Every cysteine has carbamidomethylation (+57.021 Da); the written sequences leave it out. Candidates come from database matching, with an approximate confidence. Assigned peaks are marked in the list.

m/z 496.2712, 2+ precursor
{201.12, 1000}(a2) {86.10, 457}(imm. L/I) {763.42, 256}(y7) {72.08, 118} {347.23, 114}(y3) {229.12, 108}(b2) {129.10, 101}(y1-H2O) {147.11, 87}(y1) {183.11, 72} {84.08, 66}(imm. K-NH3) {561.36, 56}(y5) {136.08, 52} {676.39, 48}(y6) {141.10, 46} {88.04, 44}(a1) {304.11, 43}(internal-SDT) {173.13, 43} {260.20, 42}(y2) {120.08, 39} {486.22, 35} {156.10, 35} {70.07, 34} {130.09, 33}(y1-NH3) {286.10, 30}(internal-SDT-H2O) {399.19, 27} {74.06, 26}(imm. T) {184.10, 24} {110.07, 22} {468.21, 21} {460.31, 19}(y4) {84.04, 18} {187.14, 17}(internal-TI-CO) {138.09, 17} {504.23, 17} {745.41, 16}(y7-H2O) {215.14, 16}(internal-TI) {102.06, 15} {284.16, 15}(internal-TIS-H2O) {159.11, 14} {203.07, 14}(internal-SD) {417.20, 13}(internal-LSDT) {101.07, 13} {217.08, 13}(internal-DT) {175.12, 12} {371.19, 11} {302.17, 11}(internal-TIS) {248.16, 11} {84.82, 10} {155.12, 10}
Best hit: DLSDTISLK
Est. probability: 99%
Modified residues: none
Elemental formula: C42H74N10O17
Calculated mass: 990.5233 Da
Error: +4.5 ppm
Protein match: Efflux system component YknX (yknX_2, C7GAC9)
Protein positions: 56-64

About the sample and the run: Taxonomy: Roseburia intestinalis L1-82. Experimental condition: strain: L1-82; genome: PRJNA30005; medium: YCFA with 0.5% glucose; time: mid-exponential phase. Digestion protease: trypsin. How were the spectra acquired? On Q Exactive, using HCD.